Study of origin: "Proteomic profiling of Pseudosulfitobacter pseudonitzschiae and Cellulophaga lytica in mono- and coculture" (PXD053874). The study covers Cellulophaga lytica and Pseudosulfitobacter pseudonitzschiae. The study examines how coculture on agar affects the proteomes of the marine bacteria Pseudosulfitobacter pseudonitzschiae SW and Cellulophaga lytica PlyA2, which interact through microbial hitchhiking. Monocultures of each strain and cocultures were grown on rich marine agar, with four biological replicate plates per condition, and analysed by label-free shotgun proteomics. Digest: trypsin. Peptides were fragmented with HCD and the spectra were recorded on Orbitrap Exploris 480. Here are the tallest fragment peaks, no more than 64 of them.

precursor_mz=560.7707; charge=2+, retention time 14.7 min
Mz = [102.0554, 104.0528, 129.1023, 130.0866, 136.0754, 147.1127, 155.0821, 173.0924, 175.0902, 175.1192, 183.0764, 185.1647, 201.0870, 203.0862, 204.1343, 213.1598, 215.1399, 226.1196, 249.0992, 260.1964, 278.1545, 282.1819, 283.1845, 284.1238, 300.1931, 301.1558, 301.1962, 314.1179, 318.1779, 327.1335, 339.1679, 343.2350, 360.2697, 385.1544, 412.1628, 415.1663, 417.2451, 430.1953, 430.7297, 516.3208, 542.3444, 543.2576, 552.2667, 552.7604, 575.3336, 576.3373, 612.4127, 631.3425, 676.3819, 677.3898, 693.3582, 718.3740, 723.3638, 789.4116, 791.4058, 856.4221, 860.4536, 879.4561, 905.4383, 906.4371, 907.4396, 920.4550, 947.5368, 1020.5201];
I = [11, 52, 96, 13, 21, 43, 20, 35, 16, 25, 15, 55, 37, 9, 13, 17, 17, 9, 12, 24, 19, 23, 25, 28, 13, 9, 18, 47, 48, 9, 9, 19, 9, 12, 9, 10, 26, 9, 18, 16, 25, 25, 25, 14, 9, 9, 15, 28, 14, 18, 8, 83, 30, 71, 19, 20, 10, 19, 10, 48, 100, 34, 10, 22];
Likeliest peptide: EAMASDVVGNK, probability 0.99
Modified residues: none | Formula: C45H77N13O18S | Share of listed intensity explained: 43% | From protein: Aerotolerance-related exported protein (Celly_1145, F0RFM5) | Location: 474-484 | Protein's organism: Cellulophaga lytica | Measured neutral mass: 1119.527 Da | Stretches of unproven order: E1-A2, G9-N10
Annotation: 147.11 y1 +K, 318.18 y3 +GN, 417.25 y4 +V, 516.32 y5 +V, 631.34 y6 +D, 718.37 y7 +S, 789.41 y8 +A, 920.46 y9 +M, 201.09 b2 +EA, 129.10 y1-H2O, 130.09 y1-NH3, 301.16 y3-NH3, 183.08 b2-H2O, 314.12 b3-H2O, 385.15 b4-H2O, 102.06 a1, 173.09 a2, 104.05 Imm-M